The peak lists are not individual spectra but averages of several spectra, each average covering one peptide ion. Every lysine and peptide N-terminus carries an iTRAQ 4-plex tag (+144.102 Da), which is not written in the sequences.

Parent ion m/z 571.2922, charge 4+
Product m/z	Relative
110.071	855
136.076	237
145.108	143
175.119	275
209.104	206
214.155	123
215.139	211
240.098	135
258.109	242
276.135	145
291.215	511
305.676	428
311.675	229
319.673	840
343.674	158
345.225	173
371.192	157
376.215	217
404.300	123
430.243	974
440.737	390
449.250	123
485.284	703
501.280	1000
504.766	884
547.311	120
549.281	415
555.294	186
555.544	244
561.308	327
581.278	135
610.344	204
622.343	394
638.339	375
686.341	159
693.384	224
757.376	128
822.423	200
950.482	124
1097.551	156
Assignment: GLDAHLEQIFQEAHGM[+15.9949]VAR - 99%
Mods: oxidation on M16
Molecular formula: C96[13C]3H156N29[15N]O30S
Marked peaks: y1 at 175.119, y3 at 345.225, y5 at 549.281, y6 at 686.341, y6 2+ at 343.674, y7 at 757.376, y10 2+ at 581.278, b3 at 430.243, b4 at 501.280, b5 at 638.339, b5 2+ at 319.673, b6 2+ at 376.215, b7 2+ at 440.737, b8 2+ at 504.766, b9 2+ at 561.308, y5-CH4SO at 485.284, y6-CH4SO at 622.343, y6-CH4SO 2+ at 311.675, y7-CH4SO at 693.384, y8-CH4SO at 822.423, y9-CH4SO at 950.482, y10-CH4SO at 1097.551, a5 at 610.344, prec-CH4SO 4+ at 555.294, int. AH at 209.104, int. EQ-H2O at 240.098, int. EQ at 258.109, int. FQ at 276.135, int. LEQ at 371.192, H immonium at 110.071, intact tag at 145.108, prec-CH4SO 4+ 13C at 555.544

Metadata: The sample is from Plasmodium falciparum. For these spectra the fragmentation method was HCD.